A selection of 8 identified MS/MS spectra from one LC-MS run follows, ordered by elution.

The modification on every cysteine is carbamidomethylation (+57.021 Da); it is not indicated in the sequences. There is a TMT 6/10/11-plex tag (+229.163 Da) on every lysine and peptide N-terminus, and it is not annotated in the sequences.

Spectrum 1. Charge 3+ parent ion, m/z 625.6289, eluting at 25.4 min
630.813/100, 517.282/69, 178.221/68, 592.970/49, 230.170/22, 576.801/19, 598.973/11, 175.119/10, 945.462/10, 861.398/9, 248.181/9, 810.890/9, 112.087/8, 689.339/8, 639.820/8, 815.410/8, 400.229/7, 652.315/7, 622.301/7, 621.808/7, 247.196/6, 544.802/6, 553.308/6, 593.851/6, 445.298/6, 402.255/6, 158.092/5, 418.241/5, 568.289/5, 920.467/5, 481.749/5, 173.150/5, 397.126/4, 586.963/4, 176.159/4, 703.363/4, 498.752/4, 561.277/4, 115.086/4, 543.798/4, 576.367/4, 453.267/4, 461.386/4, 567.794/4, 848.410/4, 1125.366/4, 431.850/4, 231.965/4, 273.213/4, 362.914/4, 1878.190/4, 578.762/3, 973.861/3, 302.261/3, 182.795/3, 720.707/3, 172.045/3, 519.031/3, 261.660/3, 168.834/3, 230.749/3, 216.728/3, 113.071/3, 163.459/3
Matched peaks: 175.119 -> y1 +R | 402.255 -> b2 +TA | 517.282 -> b3 +D | 815.410 -> b6 +PSN | 689.339 -> b11++ | 158.092 -> y1-NH3 | 400.229 -> y4-H3PO4 | 652.315 -> y6-H3PO4 | 481.749 -> y9-H3PO4++ | 630.813 -> y12-H3PO4++ | 592.970 -> precursor-H3PO4+++ | 112.087 -> immonium R-NH3 | 230.170 -> intact tag
Ranking:
#1 TADPSNPGRHDS[Phospho]VGR (90%)
Elemental formula: C70[13C]4H121N25[15N]O29P
Monoisotopic mass: 1873.8635 Da
Backbone bonds with an ion: 5 of 14

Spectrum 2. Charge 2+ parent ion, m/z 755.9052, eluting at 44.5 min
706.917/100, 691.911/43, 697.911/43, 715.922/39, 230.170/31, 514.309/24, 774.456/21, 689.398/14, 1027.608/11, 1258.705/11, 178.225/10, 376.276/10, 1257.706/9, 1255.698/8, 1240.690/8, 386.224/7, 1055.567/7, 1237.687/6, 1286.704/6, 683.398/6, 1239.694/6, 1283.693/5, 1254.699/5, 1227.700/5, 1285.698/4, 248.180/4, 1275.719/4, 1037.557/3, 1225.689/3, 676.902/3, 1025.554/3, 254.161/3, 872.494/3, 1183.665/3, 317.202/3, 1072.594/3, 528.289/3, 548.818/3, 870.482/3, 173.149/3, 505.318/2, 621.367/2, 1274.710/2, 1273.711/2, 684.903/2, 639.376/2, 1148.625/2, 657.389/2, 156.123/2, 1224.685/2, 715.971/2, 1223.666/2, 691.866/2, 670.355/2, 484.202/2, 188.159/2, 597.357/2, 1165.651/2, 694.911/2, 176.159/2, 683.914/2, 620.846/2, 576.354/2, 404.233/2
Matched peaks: 376.276 -> y1 +K | 505.318 -> y2 +E | 576.354 -> y3 +A | 774.456 -> y5 +PT | 1027.608 -> y7 +PR | 514.309 -> y7++ | 317.202 -> b1 +S | 484.202 -> b2 +S[Phospho] | 548.818 -> y8-H3PO4++ | 386.224 -> b2-H3PO4 | 639.376 -> b4-H3PO4 | 1037.557 -> b8-H3PO4 | 706.917 -> precursor-H3PO4++ | 230.170 -> intact tag
Ranking:
#1 SS[Phospho]PRPTAEK (99%)
Elemental formula: C56[13C]8H110N15[15N]2O22P
Monoisotopic mass: 1509.7958 Da
Backbone bonds with an ion: 6 of 8

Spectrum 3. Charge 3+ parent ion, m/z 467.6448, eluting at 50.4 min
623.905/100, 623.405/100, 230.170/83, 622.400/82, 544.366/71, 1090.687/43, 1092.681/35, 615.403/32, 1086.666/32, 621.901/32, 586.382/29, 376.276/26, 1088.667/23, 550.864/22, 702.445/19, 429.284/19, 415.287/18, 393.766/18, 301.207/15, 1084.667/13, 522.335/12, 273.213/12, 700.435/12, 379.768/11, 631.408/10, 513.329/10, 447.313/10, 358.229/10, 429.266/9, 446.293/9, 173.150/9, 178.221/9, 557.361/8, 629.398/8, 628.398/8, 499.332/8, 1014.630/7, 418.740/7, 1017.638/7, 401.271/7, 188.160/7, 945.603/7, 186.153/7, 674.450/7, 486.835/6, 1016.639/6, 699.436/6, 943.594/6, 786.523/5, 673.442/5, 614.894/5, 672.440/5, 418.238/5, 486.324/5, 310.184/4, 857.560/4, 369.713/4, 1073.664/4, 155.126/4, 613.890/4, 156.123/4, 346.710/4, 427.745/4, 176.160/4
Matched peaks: 376.276 -> y1 +K | 447.313 -> y2 +A | 544.366 -> y3 +P | 615.403 -> y4 +A | 486.835 -> y5++ +K | 550.864 -> y7++ +GA | 301.207 -> b1 +A | 358.229 -> b2 +G | 429.266 -> b3 +A | 786.523 -> b4 +K | 393.766 -> b4++ | 857.560 -> b5 +A | 429.284 -> b5++ | 513.329 -> b7++ +PA | 273.213 -> a1 | 401.271 -> a3 | 486.324 -> internal GAK | 557.361 -> internal GAKA | 230.170 -> intact tag
Ranking:
#1 AGAKAPAK (99%)
Elemental formula: C55[13C]12H116N13[15N]3O15
Monoisotopic mass: 1399.9120 Da
Backbone bonds with an ion: 7 of 7

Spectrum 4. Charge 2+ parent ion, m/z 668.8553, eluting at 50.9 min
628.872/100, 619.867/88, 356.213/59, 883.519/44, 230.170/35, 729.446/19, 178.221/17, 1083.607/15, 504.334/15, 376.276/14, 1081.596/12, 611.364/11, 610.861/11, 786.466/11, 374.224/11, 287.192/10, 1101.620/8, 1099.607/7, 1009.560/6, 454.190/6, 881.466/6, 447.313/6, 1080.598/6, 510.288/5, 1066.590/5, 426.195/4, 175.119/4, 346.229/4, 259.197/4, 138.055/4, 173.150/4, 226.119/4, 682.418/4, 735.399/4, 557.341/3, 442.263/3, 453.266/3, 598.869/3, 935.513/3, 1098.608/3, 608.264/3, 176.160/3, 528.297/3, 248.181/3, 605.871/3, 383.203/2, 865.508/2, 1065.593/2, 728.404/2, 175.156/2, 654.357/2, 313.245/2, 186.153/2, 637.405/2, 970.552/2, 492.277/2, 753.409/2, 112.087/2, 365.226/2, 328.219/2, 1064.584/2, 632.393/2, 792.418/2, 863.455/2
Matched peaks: 376.276 -> y1 +K | 447.313 -> y2 +A | 504.334 -> y3 +G | 632.393 -> y4 +Q | 729.446 -> y5 +P | 365.226 -> y5++ | 786.466 -> y6 +G | 883.519 -> y7 +P | 442.263 -> y7++ | 287.192 -> b1 +G | 454.190 -> b2 +S[Phospho] | 608.264 -> b4 +PG | 356.213 -> b2-H3PO4 | 453.266 -> b3-H3PO4 | 510.288 -> b4-H3PO4 | 735.399 -> b6-H3PO4 | 792.418 -> b7-H3PO4 | 863.455 -> b8-H3PO4 | 259.197 -> a1 | 426.195 -> a2 | 619.867 -> precursor-H3PO4++ | 226.119 -> internal PQ | 230.170 -> intact tag
Ranking:
#1 GS[Phospho]PGPQGAK (99%)
Elemental formula: C49[13C]8H96N13[15N]2O19P
Monoisotopic mass: 1335.6954 Da
Backbone bonds with an ion: 8 of 8

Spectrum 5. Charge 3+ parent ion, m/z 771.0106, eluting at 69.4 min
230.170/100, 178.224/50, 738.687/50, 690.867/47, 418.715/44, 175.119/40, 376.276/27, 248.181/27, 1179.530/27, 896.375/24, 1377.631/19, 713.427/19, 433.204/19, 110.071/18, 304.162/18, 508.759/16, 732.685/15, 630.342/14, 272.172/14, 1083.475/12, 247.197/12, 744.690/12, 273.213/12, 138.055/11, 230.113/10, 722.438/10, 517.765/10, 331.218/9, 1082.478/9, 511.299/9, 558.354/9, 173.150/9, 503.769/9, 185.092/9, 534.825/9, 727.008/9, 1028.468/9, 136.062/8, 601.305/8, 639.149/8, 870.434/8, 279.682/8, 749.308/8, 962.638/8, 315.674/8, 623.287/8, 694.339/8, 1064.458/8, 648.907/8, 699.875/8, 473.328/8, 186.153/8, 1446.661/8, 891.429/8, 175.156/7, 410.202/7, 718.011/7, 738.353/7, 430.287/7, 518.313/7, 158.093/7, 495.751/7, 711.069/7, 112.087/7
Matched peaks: 175.119 -> y1 +R | 304.162 -> y2 +E | 433.204 -> y3 +E | 749.308 -> y6 +NSD | 896.375 -> y7 +F | 1082.478 -> y9 +SV | 1179.530 -> y10 +P | 1377.631 -> y12 +PT | 630.342 -> b3 +ERD | 315.674 -> b3++ | 158.093 -> y1-NH3 | 1064.458 -> y9-H2O | 1446.661 -> y13-H3PO4 | 418.715 -> b5-H3PO4++ | 517.765 -> b7-H3PO4++ | 331.218 -> a1 | 738.353 -> precursor-H3PO4+++ | 110.071 -> immonium H | 112.087 -> immonium R-NH3 | 230.170 -> intact tag | 1083.475 -> y9 iso1
Ranking:
#1 ERDHS[Phospho]PTPSVFNSDEER (99%)
Elemental formula: C90[13C]4H145N27[15N]O38P
Monoisotopic mass: 2310.0117 Da
Backbone bonds with an ion: 9 of 16

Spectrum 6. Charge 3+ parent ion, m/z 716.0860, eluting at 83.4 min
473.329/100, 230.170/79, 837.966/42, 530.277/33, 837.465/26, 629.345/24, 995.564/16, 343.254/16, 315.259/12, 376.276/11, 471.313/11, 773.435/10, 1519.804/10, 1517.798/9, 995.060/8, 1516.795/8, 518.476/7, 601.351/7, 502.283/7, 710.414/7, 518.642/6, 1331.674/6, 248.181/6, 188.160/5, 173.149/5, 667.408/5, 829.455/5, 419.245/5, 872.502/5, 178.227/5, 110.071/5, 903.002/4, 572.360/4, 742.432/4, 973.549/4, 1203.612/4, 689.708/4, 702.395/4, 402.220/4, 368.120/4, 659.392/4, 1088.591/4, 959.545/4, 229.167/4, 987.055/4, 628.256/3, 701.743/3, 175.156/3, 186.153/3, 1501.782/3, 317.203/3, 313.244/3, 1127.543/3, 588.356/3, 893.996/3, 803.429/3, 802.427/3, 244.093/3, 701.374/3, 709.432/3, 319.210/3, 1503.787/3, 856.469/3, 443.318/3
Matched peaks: 376.276 -> y1 +K | 473.329 -> y2 +P | 588.356 -> y3 +D | 702.395 -> y4 +N | 343.254 -> b1 +I | 471.313 -> b2 +Q | 572.360 -> b3 +T | 659.392 -> b4 +S | 773.435 -> b5 +N | 872.502 -> b6 +V | 973.549 -> b7 +T | 837.465 -> b11++ | 893.996 -> y12-NH3++ | 315.259 -> a1 | 443.318 -> a2 | 710.414 -> precursor-NH3+++ | 701.374 -> internal NKND | 230.170 -> intact tag | 837.966 -> b11++ iso1
Ranking:
#1 IQTSNVTNKNDPK (99%)
Elemental formula: C84[13C]12H163N22[15N]3O29
Monoisotopic mass: 2145.2362 Da
Backbone bonds with an ion: 11 of 12

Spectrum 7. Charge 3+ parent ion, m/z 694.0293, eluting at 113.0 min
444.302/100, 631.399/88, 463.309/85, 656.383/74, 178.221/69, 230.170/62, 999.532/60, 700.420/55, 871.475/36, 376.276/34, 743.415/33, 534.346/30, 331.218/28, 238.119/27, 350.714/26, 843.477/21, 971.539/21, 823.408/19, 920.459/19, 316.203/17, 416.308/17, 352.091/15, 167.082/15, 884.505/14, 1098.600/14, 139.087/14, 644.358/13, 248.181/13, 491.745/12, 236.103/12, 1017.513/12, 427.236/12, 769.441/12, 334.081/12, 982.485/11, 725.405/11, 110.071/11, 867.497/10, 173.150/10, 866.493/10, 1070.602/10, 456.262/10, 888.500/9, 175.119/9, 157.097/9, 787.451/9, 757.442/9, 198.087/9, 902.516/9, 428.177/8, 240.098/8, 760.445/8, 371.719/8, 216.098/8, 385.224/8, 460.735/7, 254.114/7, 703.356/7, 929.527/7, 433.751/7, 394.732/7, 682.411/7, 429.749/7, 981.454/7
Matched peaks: 376.276 -> y1 +K | 463.309 -> y2 +S | 534.346 -> y3 +A | 631.399 -> y4 +P | 316.203 -> y4++ | 982.485 -> y7 +PSS[Phospho] | 491.745 -> y7++ | 331.218 -> b1 +T | 444.302 -> b2 +L | 656.383 -> b4 +PD | 743.415 -> b5 +S | 871.475 -> b6 +Q | 999.532 -> b7 +Q | 1098.600 -> b8 +V | 700.420 -> y5-H3PO4 | 350.714 -> y5-H3PO4++ | 787.451 -> y6-H3PO4 | 884.505 -> y7-H3PO4 | 725.405 -> b5-H2O | 416.308 -> a2 | 843.477 -> a6 | 971.539 -> a7 | 1070.602 -> a8 | 198.087 -> internal SQ-H2O | 216.098 -> internal SQ | 334.081 -> internal PSS[Phospho]-H2O | 352.091 -> internal PSS[Phospho] | 428.177 -> internal PDSQ | 230.170 -> intact tag
Ranking:
#1 TLPDSQQVPSS[Phospho]PASK (98%)
Elemental formula: C81[13C]8H149N20[15N]2O32P
Monoisotopic mass: 2079.0655 Da
Backbone bonds with an ion: 11 of 14

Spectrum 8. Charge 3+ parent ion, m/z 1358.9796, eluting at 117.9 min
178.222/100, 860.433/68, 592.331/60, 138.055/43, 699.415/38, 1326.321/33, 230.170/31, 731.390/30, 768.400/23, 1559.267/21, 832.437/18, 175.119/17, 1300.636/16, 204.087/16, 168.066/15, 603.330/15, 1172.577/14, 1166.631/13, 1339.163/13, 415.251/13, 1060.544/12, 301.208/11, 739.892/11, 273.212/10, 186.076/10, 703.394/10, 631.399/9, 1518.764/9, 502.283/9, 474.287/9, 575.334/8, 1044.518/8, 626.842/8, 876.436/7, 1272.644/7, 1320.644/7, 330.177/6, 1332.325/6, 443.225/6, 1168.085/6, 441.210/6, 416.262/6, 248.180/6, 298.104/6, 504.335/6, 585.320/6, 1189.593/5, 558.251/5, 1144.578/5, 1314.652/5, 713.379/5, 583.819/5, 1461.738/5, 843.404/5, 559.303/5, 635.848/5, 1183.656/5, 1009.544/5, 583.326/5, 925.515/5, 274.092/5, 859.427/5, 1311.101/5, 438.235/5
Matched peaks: 175.119 -> y1 +R | 416.262 -> y4 +AGL | 699.415 -> y7 +PSV | 1183.656 -> y12 | 592.331 -> y12++ | 301.208 -> b1 +A | 415.251 -> b2 +N | 502.283 -> b3 +S | 603.330 -> b4 +T | 731.390 -> b5 +Q | 860.433 -> b6 +E | 1044.518 -> b8 +PS | 1172.577 -> b9 +Q | 1300.636 -> b10 +Q | 925.515 -> y9-NH3 | 1166.631 -> y12-NH3 | 583.326 -> y12-H2O++ | 583.819 -> y12-NH3++ | 626.842 -> y13-H3PO4++ | 739.892 -> y15-H3PO4++ | 768.400 -> y16-H3PO4++ | 876.436 -> y18-H3PO4++ | 1060.544 -> y22-H3PO4++ | 1168.085 -> y25-H3PO4++ | 1339.163 -> y29-H3PO4++ | 1559.267 -> y33-H3PO4++ | 585.320 -> b4-H2O | 713.379 -> b5-H2O | 843.404 -> b6-NH3 | 273.212 -> a1 | 474.287 -> a3 | 575.334 -> a4 | 703.394 -> a5 | 832.437 -> a6 | 1144.578 -> a9 | 1272.644 -> a10 | 1326.321 -> precursor-H3PO4+++ | 441.210 -> internal PSQQ | 230.170 -> intact tag
Ranking:
#1 ANSTQEPSQQPASSGASPLSASEGPES[Phospho]PGSSRPSVAGLR (99%)
Elemental formula: C161[13C]4H270N50[15N]O67P
Monoisotopic mass: 4073.9130 Da
Backbone bonds with an ion: 13 of 38

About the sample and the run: The sample is from Mus musculus. Recorded for this sample: strain: mouse embryonic fibroblasts; material: cells; medium: 25 mM glucose medium; extract: Fe-NTA phosphopeptide enrichment; mixed genotypes: IRE1 knockout and IRE1 knockout with IRE1-HA re-expression. enzyme=trypsin. Instrument: Orbitrap Fusion Lumos (fragmentation by HCD).